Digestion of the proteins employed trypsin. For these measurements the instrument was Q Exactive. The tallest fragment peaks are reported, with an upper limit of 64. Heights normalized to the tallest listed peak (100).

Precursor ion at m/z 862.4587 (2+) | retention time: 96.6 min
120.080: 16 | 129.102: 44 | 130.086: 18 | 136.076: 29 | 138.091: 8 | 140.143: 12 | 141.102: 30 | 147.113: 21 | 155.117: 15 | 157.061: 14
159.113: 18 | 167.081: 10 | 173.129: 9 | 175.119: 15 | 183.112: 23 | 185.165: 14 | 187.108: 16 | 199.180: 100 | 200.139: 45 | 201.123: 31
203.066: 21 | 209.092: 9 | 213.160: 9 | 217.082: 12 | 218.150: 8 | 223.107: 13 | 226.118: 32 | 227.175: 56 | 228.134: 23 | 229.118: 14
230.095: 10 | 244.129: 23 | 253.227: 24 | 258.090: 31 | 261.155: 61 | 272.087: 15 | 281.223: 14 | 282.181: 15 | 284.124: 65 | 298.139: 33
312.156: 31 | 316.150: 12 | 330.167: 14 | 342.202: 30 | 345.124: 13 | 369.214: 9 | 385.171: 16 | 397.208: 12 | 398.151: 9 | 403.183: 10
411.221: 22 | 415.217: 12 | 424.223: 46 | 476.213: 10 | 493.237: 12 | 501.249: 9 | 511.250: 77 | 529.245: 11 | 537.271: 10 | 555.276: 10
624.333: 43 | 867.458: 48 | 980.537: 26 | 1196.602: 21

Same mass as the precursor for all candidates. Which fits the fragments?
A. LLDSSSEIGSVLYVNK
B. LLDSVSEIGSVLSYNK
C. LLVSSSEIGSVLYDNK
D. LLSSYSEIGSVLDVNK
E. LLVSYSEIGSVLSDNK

LLDSVSEIGSVLSYNK, labeled B. How many b and y ions does each candidate match? 4 for A, 10 for B, 3 for C, 3 for D and 3 for E.

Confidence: 0.99
Fragment matches: 147.113 [y1], 261.155 [y2], 424.223 [y3], 511.250 [y4], 624.333 [y5], 867.458 [y8], 980.537 [y9], 1196.602 [y11], 227.175 [b2], 342.202 [b3], 129.102 [y1-18], 130.086 [y1-17], 244.129 [y2-17], 493.237 [y4-18], 411.221 [b4-18], 199.180 [a2], 159.113 [internal SV-28], 173.129 [internal LS-28], 183.112 [internal LS-18], 185.165 [internal VL-28], 187.108 [internal SV], 201.123 [internal LS], 203.066 [internal DS], 213.160 [internal VL], 217.082 [internal SE], 229.118 [internal LD], 298.139 [internal LDS-18], 312.156 [internal SEI-18], 316.150 [internal LDS], 330.167 [internal SEI], 403.183 [internal SVSE], 415.217 [internal LDSV], 136.076 [immonium Y]